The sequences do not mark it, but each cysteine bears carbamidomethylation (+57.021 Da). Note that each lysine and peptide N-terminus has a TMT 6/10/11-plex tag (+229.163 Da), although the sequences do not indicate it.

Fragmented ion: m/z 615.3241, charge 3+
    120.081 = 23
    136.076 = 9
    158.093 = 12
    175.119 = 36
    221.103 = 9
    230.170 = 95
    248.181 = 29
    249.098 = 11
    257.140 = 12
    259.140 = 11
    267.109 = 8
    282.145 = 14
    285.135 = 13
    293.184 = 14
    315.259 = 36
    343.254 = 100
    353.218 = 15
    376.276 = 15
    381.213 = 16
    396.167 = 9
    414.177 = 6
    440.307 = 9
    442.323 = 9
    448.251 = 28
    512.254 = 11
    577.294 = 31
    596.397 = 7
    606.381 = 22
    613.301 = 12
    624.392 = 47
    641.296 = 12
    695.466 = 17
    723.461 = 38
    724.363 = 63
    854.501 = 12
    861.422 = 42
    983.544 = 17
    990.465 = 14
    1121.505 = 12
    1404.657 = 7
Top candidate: LPPSVMEHFETATR (very strong)
Modifications: only the fixed ones | Chemical formula: C79[13C]4H131N20[15N]O24S | Mass error: +0.2 ppm | Explained intensity: 88% | Neutral mass: 1842.950 Da | Peptide ends: one end was not made by the enzyme
Annotation:
    120.081 = 23 "imm. F"
    136.076 = 9 "unknown"
    158.093 = 12 "y1-NH3"
    175.119 = 36 "y1"
    221.103 = 9 "unknown"
    230.170 = 95 "intact tag"
    248.181 = 29 "unknown"
    249.098 = 11 "EH-H2O internal"
    257.140 = 12 "HF-CO internal"
    259.140 = 11 "y2-NH3"
    267.109 = 8 "EH internal"
    282.145 = 14 "PPS internal"
    285.135 = 13 "HF internal"
    293.184 = 14 "unknown"
    315.259 = 36 "a1"
    343.254 = 100 "b1"
    353.218 = 15 "unknown"
    376.276 = 15 "unknown"
    381.213 = 16 "PPSV internal"
    396.167 = 9 "EHF-H2O internal"
    414.177 = 6 "EHF internal"
    440.307 = 9 "b2"
    442.323 = 9 "unknown"
    448.251 = 28 "y4"
    512.254 = 11 "PPSVM internal"
    577.294 = 31 "y5"
    596.397 = 7 "a4"
    606.381 = 22 "b4-H2O"
    613.301 = 12 "unknown"
    624.392 = 47 "b4"
    641.296 = 12 "PPSVME internal"
    695.466 = 17 "a5"
    723.461 = 38 "b5"
    724.363 = 63 "y6"
    854.501 = 12 "b6"
    861.422 = 42 "y7"
    983.544 = 17 "b7"
    990.465 = 14 "y8"
    1121.505 = 12 "y9"
    1404.657 = 7 "y12"

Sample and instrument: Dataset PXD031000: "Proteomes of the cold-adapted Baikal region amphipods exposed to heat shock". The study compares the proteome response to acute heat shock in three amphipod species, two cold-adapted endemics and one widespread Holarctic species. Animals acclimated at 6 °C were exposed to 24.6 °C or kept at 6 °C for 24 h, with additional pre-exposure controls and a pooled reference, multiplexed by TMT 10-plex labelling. Sample conditions: organism: Eulimnogammarus cyaneus; material: whole body; mixed conditions: heat shock (24.6 °C, 24 h), control 6 °C before and after exposition, pooled reference. Proteins were cut into peptides with trypsin. Spectra were acquired on Q Exactive. Peaks come from MaxQuant's processed lists, in which most multiply charged fragments are given as 1+.